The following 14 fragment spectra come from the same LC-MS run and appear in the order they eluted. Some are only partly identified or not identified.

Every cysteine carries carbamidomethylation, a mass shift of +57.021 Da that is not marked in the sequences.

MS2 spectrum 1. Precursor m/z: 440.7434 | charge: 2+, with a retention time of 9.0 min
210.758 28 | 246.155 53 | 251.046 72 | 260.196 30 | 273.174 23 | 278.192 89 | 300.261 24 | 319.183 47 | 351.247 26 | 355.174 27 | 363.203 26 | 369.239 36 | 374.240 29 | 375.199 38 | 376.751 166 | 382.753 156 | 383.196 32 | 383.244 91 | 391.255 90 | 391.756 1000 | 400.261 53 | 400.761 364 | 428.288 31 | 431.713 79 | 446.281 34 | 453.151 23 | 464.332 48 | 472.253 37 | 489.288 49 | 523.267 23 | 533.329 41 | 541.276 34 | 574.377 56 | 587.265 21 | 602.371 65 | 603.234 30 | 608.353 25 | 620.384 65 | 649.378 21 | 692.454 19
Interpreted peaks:
391.756	p-H3PO4^2+
602.371	b6-H3PO4
620.384	y6-H3PO4
489.288	b5-H3PO4
464.332	y4
319.183	b3-H3PO4
351.247	y3
587.265	b5
Candidate: R[+6.0201]SS[+79.9663]IGLR[+6.0201], 0.65 / R[+6.0201]S[+79.9663]SIGLR[+6.0201], 0.25

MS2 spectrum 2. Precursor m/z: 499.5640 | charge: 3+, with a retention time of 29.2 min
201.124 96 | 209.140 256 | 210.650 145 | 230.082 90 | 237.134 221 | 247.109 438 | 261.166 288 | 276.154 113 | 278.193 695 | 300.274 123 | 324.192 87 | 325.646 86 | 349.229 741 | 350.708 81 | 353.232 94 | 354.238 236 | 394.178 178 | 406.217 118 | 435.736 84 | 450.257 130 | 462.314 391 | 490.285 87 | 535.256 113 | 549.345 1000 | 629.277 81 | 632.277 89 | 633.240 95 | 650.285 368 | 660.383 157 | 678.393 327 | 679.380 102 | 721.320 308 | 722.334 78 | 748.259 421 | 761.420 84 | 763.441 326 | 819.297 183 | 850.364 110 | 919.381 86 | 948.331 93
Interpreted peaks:
549.345	y5
349.229	y3
278.193	y2
748.259	b6
462.314	y4
650.285	b6-H3PO4
678.393	y6
721.320	b7-H3PO4
261.166	y2-NH3
819.297	b7
660.383	y6-H2O
406.217	b4-H3PO4
535.256	b5-H3PO4
850.364	b8-H3PO4
201.124	int. SL
633.240	b5
948.331	b8
325.646	b6-H3PO4^2+
Candidate: R[+6.0201]SS[+79.9663]SEDAESLAPR[+6.0201], 0.35 / R[+6.0201]S[+79.9663]SSEDAESLAPR[+6.0201], 0.35 / R[+6.0201]SSS[+79.9663]EDAESLAPR[+6.0201], 0.30

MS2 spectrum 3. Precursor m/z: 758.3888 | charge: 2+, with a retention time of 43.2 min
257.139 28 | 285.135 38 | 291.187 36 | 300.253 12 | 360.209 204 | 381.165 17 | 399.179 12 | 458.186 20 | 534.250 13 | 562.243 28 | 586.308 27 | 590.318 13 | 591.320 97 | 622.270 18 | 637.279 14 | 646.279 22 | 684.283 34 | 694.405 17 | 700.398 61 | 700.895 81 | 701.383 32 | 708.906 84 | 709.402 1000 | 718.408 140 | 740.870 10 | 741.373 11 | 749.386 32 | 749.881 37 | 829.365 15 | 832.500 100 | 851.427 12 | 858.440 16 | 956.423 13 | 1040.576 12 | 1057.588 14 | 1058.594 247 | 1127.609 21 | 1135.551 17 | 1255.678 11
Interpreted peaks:
709.402	p-H3PO4^2+
1058.594	y10
360.209	b3-H3PO4
832.500	y8
749.881	p-NH3^2+
291.187	b2
684.283	b5
749.386	p-H2O^2+
586.308	b5-H3PO4
1127.609	y11-H3PO4
458.186	b3
1040.576	y10-H2O
1255.678	y12-H3PO4
Candidate: R[+6.0201]QS[+79.9663]PEPSPVTLGR[+6.0201], 0.65

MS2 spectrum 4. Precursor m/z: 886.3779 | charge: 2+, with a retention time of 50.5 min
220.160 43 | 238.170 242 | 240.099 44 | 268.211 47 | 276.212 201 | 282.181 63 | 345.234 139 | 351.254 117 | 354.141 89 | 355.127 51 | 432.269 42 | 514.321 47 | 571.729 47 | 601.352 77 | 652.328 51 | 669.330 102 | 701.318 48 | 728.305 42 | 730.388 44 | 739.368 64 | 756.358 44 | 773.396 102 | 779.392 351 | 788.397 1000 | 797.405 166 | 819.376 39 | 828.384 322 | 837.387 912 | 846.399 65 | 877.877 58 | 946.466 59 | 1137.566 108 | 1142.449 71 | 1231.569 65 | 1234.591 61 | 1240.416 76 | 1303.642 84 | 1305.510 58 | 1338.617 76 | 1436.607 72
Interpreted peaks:
837.387	p-H3PO4^2+
238.170	y2
276.212	b2
345.234	b3-H3PO4
351.254	y3
601.352	y5
1240.416	b10-H2O
1436.607	b12-H3PO4
1231.569	y11-H3PO4
946.466	y8
514.321	y4
730.388	y6
220.160	y2-H2O
728.305	b6-H3PO4
432.269	b4-H3PO4
Candidate: R[+6.0201]LS[+79.9663]SS[+79.9663]ESEESYLSK[+4.0251], 0.80 / R[+6.0201]LS[+79.9663]S[+79.9663]SESEESYLSK[+4.0251], 0.10 / R[+6.0201]LSS[+79.9663]S[+79.9663]ESEESYLSK[+4.0251], 0.05

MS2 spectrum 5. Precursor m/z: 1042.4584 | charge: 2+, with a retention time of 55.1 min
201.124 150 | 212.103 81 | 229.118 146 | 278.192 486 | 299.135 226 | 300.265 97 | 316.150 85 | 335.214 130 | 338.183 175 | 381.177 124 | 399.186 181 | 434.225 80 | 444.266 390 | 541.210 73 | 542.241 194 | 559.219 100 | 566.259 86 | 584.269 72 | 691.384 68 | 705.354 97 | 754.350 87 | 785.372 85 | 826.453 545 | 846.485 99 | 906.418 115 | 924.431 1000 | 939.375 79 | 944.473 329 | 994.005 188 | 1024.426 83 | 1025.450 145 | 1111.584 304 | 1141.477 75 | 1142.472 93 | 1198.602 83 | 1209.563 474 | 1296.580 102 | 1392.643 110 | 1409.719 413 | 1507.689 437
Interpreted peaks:
924.431	y8
826.453	y8-H3PO4
278.192	y2
1209.563	y11
1507.689	y14
1409.719	y14-H3PO4
444.266	y4-H3PO4
1111.584	y11-H3PO4
299.135	int. PNS
542.241	y4
399.186	b4-H2O
201.124	a2
229.118	b2
906.418	y8-H2O
1392.643	y13-H2O
1296.580	y12
559.219	b5-H2O
705.354	y14-H3PO4^2+
1142.472	b11-H2O
754.350	y14^2+
316.150	b3
785.372	y15-H3PO4^2+
1198.602	y12-H3PO4
212.103	int. PN
584.269	int. PNSPST
Candidate: DISTCPNSPSTPPSTPS[+79.9663]PR[+6.0201], 0.99
Monoisotopic mass: 2082.9025 Da
Matched intensity: 77%
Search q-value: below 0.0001

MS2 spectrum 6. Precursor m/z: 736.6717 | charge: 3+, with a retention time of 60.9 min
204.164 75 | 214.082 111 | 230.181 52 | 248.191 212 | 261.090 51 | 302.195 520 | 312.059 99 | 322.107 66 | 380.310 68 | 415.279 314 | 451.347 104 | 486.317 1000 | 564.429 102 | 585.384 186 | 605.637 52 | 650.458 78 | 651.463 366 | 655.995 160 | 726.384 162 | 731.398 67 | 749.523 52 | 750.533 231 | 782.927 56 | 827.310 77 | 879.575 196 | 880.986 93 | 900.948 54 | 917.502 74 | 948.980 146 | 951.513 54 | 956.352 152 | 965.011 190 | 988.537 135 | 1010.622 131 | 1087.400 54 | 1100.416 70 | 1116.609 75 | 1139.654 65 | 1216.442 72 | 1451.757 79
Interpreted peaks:
651.463	y6
750.533	y7
248.191	y2
879.575	y8
948.980	y18^2+
1010.622	y9
214.082	b3-H3PO4
451.347	y4
564.429	y5
312.059	b3
1100.416	b12-H3PO4
380.310	y3
1139.654	y10
230.181	y2-H2O
Candidate: SGS[+79.9663]PSDNSGAEEMEVSLAK[+4.0251]PK[+4.0251], 0.85 / S[+79.9663]GSPSDNSGAEEMEVSLAK[+4.0251]PK[+4.0251], 0.15
Monoisotopic mass: 2206.9905 Da
Matched intensity: 33%

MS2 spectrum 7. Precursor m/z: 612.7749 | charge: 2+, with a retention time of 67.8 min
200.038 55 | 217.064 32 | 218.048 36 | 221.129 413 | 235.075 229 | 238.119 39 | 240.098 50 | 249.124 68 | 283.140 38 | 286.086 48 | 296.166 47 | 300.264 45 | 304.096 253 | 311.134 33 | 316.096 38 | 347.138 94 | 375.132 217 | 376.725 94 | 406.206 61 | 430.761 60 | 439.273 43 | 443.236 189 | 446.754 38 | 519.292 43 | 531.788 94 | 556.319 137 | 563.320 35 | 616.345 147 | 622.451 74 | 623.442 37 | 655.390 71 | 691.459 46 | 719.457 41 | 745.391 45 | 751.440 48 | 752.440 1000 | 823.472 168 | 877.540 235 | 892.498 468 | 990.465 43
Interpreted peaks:
752.440	y6
892.498	y8-H3PO4
304.096	b3-H3PO4
235.075	b2
375.132	b4-H3PO4
443.236	y3
823.472	y7
556.319	y4
376.725	y6^2+
655.390	y5
296.166	y2
990.465	y8
446.754	y8-H3PO4^2+
217.064	b2-H2O
Candidate: SM[+15.9949]S[+79.9663]APVIFDR[+6.0201], 0.99
Monoisotopic mass: 1223.5353 Da
Matched intensity: 60%
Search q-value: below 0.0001

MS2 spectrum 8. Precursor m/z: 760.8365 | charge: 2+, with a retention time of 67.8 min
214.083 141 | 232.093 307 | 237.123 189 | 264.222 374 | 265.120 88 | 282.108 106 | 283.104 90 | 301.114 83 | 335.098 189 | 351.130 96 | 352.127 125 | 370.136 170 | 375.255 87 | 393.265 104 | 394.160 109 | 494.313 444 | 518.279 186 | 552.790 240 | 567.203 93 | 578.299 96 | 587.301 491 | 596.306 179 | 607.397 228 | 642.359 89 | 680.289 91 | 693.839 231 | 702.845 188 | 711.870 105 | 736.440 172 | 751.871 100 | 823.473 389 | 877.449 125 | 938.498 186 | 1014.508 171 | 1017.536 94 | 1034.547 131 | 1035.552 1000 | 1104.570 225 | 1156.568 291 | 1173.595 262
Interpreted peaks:
1035.552	y9
494.313	y4
823.473	y7
264.222	y2
232.093	b3
552.790	y10-H3PO4^2+
607.397	y5
1104.570	y10-H3PO4
518.279	y9^2+
938.498	y8
596.306	y11-H3PO4^2+
736.440	y6
214.083	b3-H2O
393.265	y3
1017.536	y9-H2O
375.255	y3-H2O
301.114	b4-H2O
Candidate: SGSSS[+79.9663]PDSEITELK[+4.0251], 0.99
Monoisotopic mass: 1519.6593 Da
Matched intensity: 55%
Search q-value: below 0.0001

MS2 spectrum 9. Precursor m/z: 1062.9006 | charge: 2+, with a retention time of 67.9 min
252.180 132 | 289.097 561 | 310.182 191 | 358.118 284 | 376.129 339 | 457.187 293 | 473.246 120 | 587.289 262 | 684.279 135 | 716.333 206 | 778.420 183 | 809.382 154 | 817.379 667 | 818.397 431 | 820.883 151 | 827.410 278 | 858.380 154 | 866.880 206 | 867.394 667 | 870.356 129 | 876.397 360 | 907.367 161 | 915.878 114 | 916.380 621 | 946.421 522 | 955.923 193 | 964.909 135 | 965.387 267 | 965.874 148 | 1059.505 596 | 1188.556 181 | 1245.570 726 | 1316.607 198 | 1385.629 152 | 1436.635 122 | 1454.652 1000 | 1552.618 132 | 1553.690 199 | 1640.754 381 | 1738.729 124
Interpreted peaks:
1245.570	y10
817.379	y6
1059.505	y8
289.097	b2
946.421	y7
376.129	b3
457.187	b4-H2O
358.118	b3-H2O
587.289	y4
716.333	y5
1316.607	y11
310.182	y2
1188.556	y9
1385.629	y12-H3PO4
1552.618	y13-H3PO4
1738.729	y15-H3PO4
473.246	y3
Candidate: CQSVS[+79.9663]S[+79.9663]AGELETENYER[+6.0201], 0.98
Monoisotopic mass: 2123.7851 Da
Matched intensity: 47%
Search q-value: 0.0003

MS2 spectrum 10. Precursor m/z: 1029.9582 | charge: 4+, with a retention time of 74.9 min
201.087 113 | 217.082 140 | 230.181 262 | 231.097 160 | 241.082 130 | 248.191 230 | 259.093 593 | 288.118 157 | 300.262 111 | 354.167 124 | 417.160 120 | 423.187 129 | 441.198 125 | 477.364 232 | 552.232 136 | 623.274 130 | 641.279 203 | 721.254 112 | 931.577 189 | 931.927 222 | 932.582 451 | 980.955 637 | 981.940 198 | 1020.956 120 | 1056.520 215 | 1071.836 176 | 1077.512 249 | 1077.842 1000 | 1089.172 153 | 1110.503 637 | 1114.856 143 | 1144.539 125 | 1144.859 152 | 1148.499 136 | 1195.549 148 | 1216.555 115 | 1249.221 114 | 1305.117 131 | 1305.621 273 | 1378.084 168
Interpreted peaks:
259.093	b2
1305.621	y22^2+ M+1
230.181	y2-H2O
477.364	y4
248.191	y2
641.279	b6-H3PO4
231.097	a2
288.118	int. ESA
1195.549	y20^2+
1305.117	y22^2+
241.082	b2-H2O
441.198	b4-H3PO4
354.167	b3-H2O
417.160	int. EESA
1249.221	y34^3+
Candidate: EEIS[+79.9663]EAEPGGGSLGDGR[+6.0201]PPEESAHEM[+15.9949]MEEEEEIPK[+4.0251]PK[+4.0251], 0.25 / EEISEAEPGGGS[+79.9663]LGDGR[+6.0201]PPEESAHEMM[+15.9949]EEEEEIPK[+4.0251]PK[+4.0251], 0.15 / EEISEAEPGGGS[+79.9663]LGDGR[+6.0201]PPEESAHEM[+15.9949]MEEEEEIPK[+4.0251]PK[+4.0251], 0.15

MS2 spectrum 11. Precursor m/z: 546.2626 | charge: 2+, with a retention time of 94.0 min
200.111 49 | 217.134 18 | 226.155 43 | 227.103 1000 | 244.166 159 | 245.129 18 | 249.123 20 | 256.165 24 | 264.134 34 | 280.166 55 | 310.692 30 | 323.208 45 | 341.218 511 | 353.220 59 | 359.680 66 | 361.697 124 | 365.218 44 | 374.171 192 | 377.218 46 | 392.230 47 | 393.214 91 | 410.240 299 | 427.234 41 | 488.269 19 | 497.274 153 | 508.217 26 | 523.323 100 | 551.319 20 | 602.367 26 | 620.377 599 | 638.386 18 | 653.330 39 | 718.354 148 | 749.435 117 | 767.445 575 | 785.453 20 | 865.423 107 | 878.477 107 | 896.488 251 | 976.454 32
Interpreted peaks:
227.103	b2
620.377	y6-H3PO4
767.445	y7-H3PO4
341.218	y3
410.240	y4-H3PO4
896.488	y8-H3PO4
374.171	b3
244.166	y2
497.274	p-H3PO4^2+
718.354	y6
865.423	y7
523.323	y5-H3PO4
359.680	y6^2+
323.208	y3-H2O
226.155	y2-H2O
653.330	b6-H3PO4
976.454	y8-H2O
310.692	y6-H3PO4^2+
508.217	y4
217.134	int. FP-CO
245.129	int. FP
Candidate: PEFPLS[+79.9663]PPK, 0.99
Monoisotopic mass: 1090.5100 Da
Matched intensity: 82%

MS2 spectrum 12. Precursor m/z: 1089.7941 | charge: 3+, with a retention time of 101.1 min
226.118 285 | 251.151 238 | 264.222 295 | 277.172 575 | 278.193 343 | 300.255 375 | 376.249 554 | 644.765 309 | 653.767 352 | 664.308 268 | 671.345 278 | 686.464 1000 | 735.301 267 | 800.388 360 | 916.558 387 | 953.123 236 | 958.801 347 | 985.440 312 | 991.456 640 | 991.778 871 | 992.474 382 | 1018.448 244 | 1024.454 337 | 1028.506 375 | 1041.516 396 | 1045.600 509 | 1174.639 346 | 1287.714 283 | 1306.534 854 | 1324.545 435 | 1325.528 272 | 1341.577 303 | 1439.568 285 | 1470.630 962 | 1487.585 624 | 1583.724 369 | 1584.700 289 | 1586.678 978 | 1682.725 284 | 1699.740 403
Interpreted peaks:
1586.678	b14
1470.630	y12-H3PO4
1306.534	b12-H2O
1324.545	b12
1699.740	b15
1028.506	y8
1583.724	y13-H3PO4
800.388	y6
653.767	b12-H2O^2+
1341.577	y11-H3PO4
264.222	y2
1439.568	y11
1682.725	b15-NH3
671.345	y5
664.308	b6
735.301	b13-H2O^2+
251.151	b2
Candidate: HLSPNDNENDTSYVIES[+79.9663]DEDLEM[+15.9949]EMLK[+4.0251], 0.50 / HLSPNDNENDTSYVIES[+79.9663]DEDLEMEM[+15.9949]LK[+4.0251], 0.40

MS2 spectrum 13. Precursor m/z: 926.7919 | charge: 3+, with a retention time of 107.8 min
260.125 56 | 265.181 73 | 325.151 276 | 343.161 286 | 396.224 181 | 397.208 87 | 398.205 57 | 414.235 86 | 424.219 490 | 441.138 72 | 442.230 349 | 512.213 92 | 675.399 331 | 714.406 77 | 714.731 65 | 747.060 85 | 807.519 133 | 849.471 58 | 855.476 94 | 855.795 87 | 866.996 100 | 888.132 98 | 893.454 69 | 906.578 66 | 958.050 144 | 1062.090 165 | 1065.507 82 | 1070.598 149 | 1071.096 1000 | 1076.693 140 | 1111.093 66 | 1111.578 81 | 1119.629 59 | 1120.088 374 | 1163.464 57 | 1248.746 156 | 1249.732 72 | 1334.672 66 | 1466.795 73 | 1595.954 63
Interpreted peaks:
1071.096	y20-H3PO4^2+
1120.088	y20^2+
442.230	b5-H3PO4
675.399	y6
343.161	b4-H3PO4
1248.746	y12
958.050	y18-H3PO4^2+
1076.693	y10
807.519	y7
866.996	y16^2+
1111.578	y20-NH3^2+
265.181	y2
441.138	b4
1111.093	y20-H2O^2+
906.578	y8
260.125	b3
Candidate: TGTT[+79.9663]VPES[+79.9663]IHSFIGDGLVK[+4.0251]PEALNK[+4.0251], 0.60 / TGT[+79.9663]TVPES[+79.9663]IHSFIGDGLVK[+4.0251]PEALNK[+4.0251], 0.15 / T[+79.9663]GTTVPES[+79.9663]IHSFIGDGLVK[+4.0251]PEALNK[+4.0251], 0.10 / TGTT[+79.9663]VPESIHS[+79.9663]FIGDGLVK[+4.0251]PEALNK[+4.0251], 0.05

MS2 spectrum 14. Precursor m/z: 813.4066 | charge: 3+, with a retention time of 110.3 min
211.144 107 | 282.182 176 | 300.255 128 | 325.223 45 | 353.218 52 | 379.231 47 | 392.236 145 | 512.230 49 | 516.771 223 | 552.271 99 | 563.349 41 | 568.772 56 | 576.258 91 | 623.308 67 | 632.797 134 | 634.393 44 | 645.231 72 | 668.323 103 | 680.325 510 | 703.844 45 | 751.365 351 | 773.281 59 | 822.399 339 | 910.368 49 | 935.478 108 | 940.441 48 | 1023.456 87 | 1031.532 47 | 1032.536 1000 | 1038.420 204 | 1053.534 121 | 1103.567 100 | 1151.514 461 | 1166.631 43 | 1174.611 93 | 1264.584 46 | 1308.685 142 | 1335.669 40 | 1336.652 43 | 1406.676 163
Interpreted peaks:
1032.536	y11
680.325	y7
1151.514	b12
751.365	y8
822.399	y9
516.771	y11^2+
1038.420	b11
282.182	int. PAL
1406.676	b15
392.236	y4
1308.685	b15-H3PO4
1053.534	b12-H3PO4
935.478	y10
211.144	int. PL
1103.567	y12
552.271	y5
1174.611	y13
645.231	int. PPGS[+79.9663]PE
623.308	y6
773.281	b8
353.218	int. LAAP
940.441	b11-H3PO4
1264.584	b13
1166.631	b13-H3PO4
Candidate: GAPPGS[+79.9663]PEPPALLAAPLAAGACPGGR[+6.0201], 0.99
Monoisotopic mass: 2437.1921 Da
Matched intensity: 82%
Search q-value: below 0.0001

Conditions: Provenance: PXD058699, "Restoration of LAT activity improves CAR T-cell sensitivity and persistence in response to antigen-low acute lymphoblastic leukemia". The sample analysed here came from Homo sapiens. The sample: strain: Jurkat (CD22BBz CAR clone) co-incubated with NALM6; material: cells; time: 15 min co-incubation; extract: phosphopeptides (TiO2 and Fe-NTA enrichment); fraction: high pH fraction 5. Digested with trypsin. The measurements used Q Exactive HF-X as the mass spectrometer and HCD for fragmentation.